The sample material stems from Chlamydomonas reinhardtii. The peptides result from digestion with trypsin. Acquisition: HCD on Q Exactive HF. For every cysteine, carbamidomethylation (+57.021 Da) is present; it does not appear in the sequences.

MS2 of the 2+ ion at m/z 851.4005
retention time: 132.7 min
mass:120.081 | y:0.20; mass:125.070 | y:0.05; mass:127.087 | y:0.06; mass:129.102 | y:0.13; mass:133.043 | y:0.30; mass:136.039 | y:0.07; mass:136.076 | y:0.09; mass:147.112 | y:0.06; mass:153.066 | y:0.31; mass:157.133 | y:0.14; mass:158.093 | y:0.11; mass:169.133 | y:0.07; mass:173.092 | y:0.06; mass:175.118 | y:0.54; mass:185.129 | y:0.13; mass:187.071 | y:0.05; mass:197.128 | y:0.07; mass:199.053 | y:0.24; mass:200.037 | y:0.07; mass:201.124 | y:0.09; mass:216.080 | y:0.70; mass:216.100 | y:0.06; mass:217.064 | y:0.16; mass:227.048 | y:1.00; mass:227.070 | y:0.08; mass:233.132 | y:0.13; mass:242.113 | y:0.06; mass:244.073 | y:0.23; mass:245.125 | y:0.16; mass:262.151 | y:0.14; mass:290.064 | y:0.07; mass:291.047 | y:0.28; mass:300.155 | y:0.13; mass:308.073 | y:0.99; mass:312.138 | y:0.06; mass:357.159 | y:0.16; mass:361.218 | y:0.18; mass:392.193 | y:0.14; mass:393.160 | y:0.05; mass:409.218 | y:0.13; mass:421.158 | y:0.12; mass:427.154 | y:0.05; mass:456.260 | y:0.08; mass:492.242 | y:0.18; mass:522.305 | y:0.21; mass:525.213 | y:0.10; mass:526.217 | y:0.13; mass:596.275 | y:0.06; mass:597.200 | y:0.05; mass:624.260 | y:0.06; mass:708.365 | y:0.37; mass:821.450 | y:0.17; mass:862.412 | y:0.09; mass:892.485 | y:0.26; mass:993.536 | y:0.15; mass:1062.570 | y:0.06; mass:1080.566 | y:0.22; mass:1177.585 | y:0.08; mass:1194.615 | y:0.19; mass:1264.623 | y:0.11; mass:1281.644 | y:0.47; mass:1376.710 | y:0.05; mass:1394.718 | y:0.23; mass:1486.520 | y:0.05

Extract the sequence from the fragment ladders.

The precursor at m/z 851.4005, charge 2+, has a neutral mass of 1700.786 Da.

The y ions, taken from the C-terminus, build up from water plus a proton (19.018):
y1 175.118: +156.100 = R
y2 262.151: +87.033 = S
y3 409.218: +147.067 = F
y4 522.305: +113.087 = L/I
y? 708.365: +186.060 = a gap that could be W, or A + D, or E + G
y? 821.450: +113.085 = L/I
y? 892.485: +71.035 = A
y? 993.536: +101.051 = T
y? 1080.566: +87.030 = S
y? 1194.615: +114.049 = N
y? 1281.644: +87.029 = S
y? 1394.718: +113.074 = L/I
Interval from the last y ion to the full peptide (MH+): 307.08 = a gap that could be C(+57.02) + M(+15.99)

b ladder, starting at 1.007 for a proton, read from the N-terminus:
b2 308.073: +307.066 = a gap that could be C(+57.02) + M(+15.99)
b3 421.158: +113.085 = L/I

Together the steps give <gap 307.066>LSNSTAL<gap 186.060>LFSR, with each open stretch written as its mass. Mass does not tell L from I, so L stands for either.

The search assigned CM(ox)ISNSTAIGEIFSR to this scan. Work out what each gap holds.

C(cam)M(ox) weighs 307.066, for the gap of 307.066.
GE weighs 186.064, for the gap of 186.060.
Calculated mass 1700.786 Da; observed 1700.786 Da.

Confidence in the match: 0.99
Annotated peaks:
* 120.081 = imm. F
* 133.043 = a1
* 157.133 = internal AI-CO
* 158.093 = y1-NH3
* 173.092 = internal TA
* 175.118 = y1
* 185.129 = internal AI
* 187.071 = internal GE
* 201.124 = internal IS
* 244.073 = b2-CH4SO
* 245.125 = y2-NH3
* 262.151 = y2
* 290.064 = b2-H2O
* 300.155 = internal IGE
* 308.073 = b2
* 357.159 = b3-CH4SO
* 392.193 = y3-NH3
* 393.160 = a3
* 409.218 = y3
* 421.158 = b3
* 522.305 = y4
* 708.365 = y6
* 821.450 = y7
* 892.485 = y8
* 993.536 = y9
* 1062.570 = y10-H2O
* 1080.566 = y10
* 1177.585 = y11-NH3
* 1194.615 = y11
* 1264.623 = y12-NH3
* 1281.644 = y12
* 1376.710 = y13-H2O
* 1394.718 = y13